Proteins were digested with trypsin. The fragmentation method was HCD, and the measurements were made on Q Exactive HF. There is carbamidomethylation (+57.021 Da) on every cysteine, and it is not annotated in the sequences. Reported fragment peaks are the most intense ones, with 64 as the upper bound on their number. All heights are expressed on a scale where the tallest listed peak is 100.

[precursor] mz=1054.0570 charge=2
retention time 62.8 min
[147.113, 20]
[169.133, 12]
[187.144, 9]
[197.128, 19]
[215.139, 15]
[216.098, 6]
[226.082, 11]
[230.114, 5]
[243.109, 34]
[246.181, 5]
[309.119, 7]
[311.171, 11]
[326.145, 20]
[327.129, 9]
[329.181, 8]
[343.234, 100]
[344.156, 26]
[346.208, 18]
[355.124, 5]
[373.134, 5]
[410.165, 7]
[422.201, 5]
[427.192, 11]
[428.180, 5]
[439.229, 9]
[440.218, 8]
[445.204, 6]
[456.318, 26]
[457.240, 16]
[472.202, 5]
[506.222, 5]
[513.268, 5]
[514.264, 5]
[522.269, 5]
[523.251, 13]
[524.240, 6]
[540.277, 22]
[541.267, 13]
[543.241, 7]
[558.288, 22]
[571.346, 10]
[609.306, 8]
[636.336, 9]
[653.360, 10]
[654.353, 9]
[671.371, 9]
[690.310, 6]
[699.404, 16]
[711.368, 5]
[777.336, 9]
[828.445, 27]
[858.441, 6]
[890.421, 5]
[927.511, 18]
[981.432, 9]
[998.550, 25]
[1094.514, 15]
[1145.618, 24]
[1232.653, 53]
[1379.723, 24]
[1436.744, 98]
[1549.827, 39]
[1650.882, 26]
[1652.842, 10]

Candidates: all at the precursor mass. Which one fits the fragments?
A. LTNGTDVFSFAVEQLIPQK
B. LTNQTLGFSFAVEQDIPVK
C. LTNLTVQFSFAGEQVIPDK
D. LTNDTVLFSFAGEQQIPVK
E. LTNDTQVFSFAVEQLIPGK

Result: B, LTNQTLGFSFAVEQDIPVK.

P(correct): 99%
Marked peaks: y1 147.113 | a2 187.144 | b2-H2O 197.128 | b2 215.139 | internal-TN 216.098 | internal-QT 230.114 | internal-NQ 243.109 | y2 246.181 | b3-H2O 311.171 | internal-TNQ-H2O 326.145 | b3 329.181 | y3 343.234 | internal-TNQ 344.156 | internal-EQD-H2O 355.124 | internal-EQD 373.134 | b4-H2O 439.229 | b4-NH3 440.218 | internal-TNQT 445.204 | y4 456.318 | b4 457.240 | internal-VEQD 472.202 | b5-H2O 540.277 | b5-NH3 541.267 | b5 558.288 | y5 571.346 | b6-H2O 653.360 | b6 671.371 | y6 699.404 | b7-NH3 711.368 | y7 828.445 | b8-NH3 858.441 | y8 927.511 | y9 998.550 | y10 1145.618 | y11 1232.653 | y12 1379.723 | y13 1436.744 | y14 1549.827 | y15 1650.882